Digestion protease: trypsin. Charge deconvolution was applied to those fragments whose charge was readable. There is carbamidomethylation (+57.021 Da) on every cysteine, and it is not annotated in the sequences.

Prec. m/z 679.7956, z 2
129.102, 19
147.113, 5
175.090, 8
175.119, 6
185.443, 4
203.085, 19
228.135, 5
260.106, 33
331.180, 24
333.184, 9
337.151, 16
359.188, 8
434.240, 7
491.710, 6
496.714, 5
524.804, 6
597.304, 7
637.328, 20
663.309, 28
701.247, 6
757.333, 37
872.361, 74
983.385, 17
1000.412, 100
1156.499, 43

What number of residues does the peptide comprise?
Residue count: 12.

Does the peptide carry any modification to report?
No, none to report.

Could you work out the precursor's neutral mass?
1357.577 Da, obtained as 2 × (m/z − 1.00728).

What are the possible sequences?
{"MAGVQDCYTSAR": "99%"}

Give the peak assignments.
175.090 = a2, 175.119 = y1, 203.085 = b2, 228.135 = internal VQ, 260.106 = b3, 333.184 = y3, 434.240 = y4, 491.710 = y8-H2O(2+), 597.304 = y5, 757.333 = y6, 872.361 = y7, 983.385 = y8-NH3, 1000.412 = y8, 1156.499 = y10

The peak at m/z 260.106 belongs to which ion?
m/z 260.106 is labelled b3, which refers to the first 3 residues (MAG), charge 1+.

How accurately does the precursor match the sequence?
The calculated value is m/z 679.7950, and the resulting error is +0.9 ppm.

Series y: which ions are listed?
y1, y3, y4, y5, y6, y7, y8 and y10.

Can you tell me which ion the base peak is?
For m/z 1000.412, the assignment is y8: the last 8 residues (QDCYTSAR), charge 1+.